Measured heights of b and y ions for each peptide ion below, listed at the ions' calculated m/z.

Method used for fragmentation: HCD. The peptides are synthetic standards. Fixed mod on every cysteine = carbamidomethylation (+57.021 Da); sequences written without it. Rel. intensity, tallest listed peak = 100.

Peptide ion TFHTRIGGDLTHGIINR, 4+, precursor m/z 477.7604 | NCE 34
175.119[39.2] (y1)
249.123[8.3] (b2)
289.162[7.5] (y2)
322.169[4.1] (b5++)
355.209[49.4] (y6++)
386.182[6.8] (b3)
402.246[27.0] (y3)
405.733[6.9] (y7++)
493.246[11.4] (b9++)
508.286[26.4] (y14+++)
515.330[18.2] (y4)
548.299[18.8] (y10++)
549.788[7.1] (b10++)
553.973[62.6] (y15+++)
572.352[100.0] (y5)
600.312[28.2] (b11++)
602.996[9.7] (y16+++)
709.410[32.6] (y6)
761.926[4.7] (y14++)
810.458[7.5] (y7)
985.485[5.0] (b9)
1098.569[7.2] (b10)

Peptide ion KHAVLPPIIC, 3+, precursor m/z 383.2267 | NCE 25
179.048[100.0] (y1)
292.133[14.9] (y2)
323.705[39.6] (b6++)
372.232[67.4] (b7++)
428.774[5.7] (b8++)
436.267[6.3] (b4)
549.351[16.5] (b5)
599.322[9.8] (y5)
646.404[8.7] (b6)
856.540[28.4] (b8)

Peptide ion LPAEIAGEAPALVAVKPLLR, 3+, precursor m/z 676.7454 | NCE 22
175.119[3.9] (y1)
211.144[14.3] (b2)
282.181[11.9] (b3)
313.721[1.5] (y5++)
398.774[5.1] (y7++)
411.224[38.1] (b4)
448.308[4.4] (y8++)
498.340[13.9] (y4)
504.850[1.9] (y9++)
524.308[40.3] (b5)
588.895[17.6] (y11++)
595.345[32.2] (b6)
624.414[15.2] (y12++)
626.435[8.6] (y5)
652.366[16.5] (b7)
688.935[12.8] (y13++)
717.446[100.0] (y14++)
725.503[7.1] (y6)
752.964[96.6] (y15++)
781.409[4.5] (b8)
796.540[10.2] (y7)
809.506[32.3] (y16++)
852.446[4.3] (b9)
874.027[12.5] (y17++)
895.609[3.8] (y8)
909.546[23.3] (y18++)
1020.536[4.3] (b11)
1133.620[3.4] (b12)

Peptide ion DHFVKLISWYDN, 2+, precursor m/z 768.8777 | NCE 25
133.061[17.0] (y1)
248.088[37.2] (y2)
253.093[97.9] (b2)
400.162[49.5] (b3)
411.151[51.1] (y3)
427.250[0.9] (b7++)
470.766[1.0] (b8++)
499.230[29.8] (b4)
563.806[14.4] (b9++)
597.230[14.6] (y4)
627.325[9.6] (b5)
645.338[27.5] (b10++)
684.262[27.9] (y5)
702.851[100.0] (b11++)
711.364[15.7] (y11++)
740.409[20.2] (b6)
797.346[5.6] (y6)
853.493[52.5] (b7)
910.430[4.0] (y7)
940.525[15.8] (b8)
1038.526[14.9] (y8)
1126.604[25.2] (b9)
1137.594[14.8] (y9)
1284.662[25.9] (y10)
1289.668[14.3] (b10)
1404.695[3.7] (b11)

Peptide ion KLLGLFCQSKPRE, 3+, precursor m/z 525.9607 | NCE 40
148.060[3.0] (y1)
201.111[0.5] (y3++)
242.186[11.5] (b2)
265.158[0.6] (y4++)
304.162[7.4] (y2)
308.674[1.5] (y5++)
336.726[0.3] (b6++)
355.270[7.0] (b3)
372.704[2.2] (y6++)
401.214[100.0] (y3)
412.292[4.0] (b4)
452.719[28.0] (y7++)
525.376[13.3] (b5)
526.253[28.9] (y8++)
529.309[22.8] (y4)
582.795[6.9] (y9++)
611.306[20.3] (y10++)
616.341[55.2] (y5)
667.848[13.0] (y11++)
672.444[5.9] (b6)
724.390[2.8] (y12++)
744.400[34.7] (y6)
832.475[1.2] (b7)
904.431[45.2] (y7)
1051.499[27.0] (y8)
1164.583[1.6] (y9)
1221.604[3.9] (y10)